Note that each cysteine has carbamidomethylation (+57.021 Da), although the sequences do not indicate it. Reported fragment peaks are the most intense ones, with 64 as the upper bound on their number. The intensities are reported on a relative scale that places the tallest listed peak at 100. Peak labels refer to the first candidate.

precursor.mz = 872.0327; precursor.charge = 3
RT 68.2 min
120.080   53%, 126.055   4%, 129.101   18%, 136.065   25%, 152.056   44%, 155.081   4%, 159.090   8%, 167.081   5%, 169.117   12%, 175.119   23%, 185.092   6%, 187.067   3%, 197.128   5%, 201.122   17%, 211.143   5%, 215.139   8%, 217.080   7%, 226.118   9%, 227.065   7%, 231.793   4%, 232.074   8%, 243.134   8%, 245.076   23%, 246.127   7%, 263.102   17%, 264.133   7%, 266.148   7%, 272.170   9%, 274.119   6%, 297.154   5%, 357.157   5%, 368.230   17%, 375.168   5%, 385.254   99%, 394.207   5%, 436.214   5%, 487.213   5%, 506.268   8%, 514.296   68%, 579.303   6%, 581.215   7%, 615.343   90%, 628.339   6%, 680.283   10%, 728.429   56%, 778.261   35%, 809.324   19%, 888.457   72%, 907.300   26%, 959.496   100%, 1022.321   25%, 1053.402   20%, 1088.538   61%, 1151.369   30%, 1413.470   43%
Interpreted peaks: y1 +R = 175.12, y3 +PL = 385.25, y4 +E = 514.30, y5 +T = 615.34, y6 +L = 728.43, y7 +C = 888.46, y8 +A = 959.50, y9 +E = 1088.54, b6 = 778.26, b7 +E = 907.30, b8 +D = 1022.32, b9 +E = 1151.37, b11 +FD = 1413.47, y3-NH3 = 368.23, b5-H3PO4 = 581.22, b6-H3PO4 = 680.28, b7-H3PO4 = 809.32, b9-H3PO4 = 1053.40, internal-LT-H2O = 197.13, internal-PL = 211.14, internal-LT = 215.14, internal-ED-CO = 217.08, internal-ED-H2O = 227.07, internal-AC = 232.07, internal-LE = 243.13, internal-ED = 245.08, internal-CL-CO = 246.13, internal-FD = 263.10, internal-CL = 274.12, internal-CLT-H2O = 357.16, internal-CLT = 375.17, imm F = 120.08
Best candidate: HMDS(+79.97)QVEDEFDLEACLTEPLR
Match confidence: 99%
Precursor error: -0.1 ppm
Protein's organism: Homo sapiens
Precursor neutral mass: 2613.076 Da
Order taken from the database: H1-V6, F10-D11, P19-L20

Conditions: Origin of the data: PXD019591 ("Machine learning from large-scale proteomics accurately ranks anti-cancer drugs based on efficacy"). Organism(s): Homo sapiens. The sample: material: cancer cell line. Cleaved with trypsin. MS instrument: Q Exactive Plus.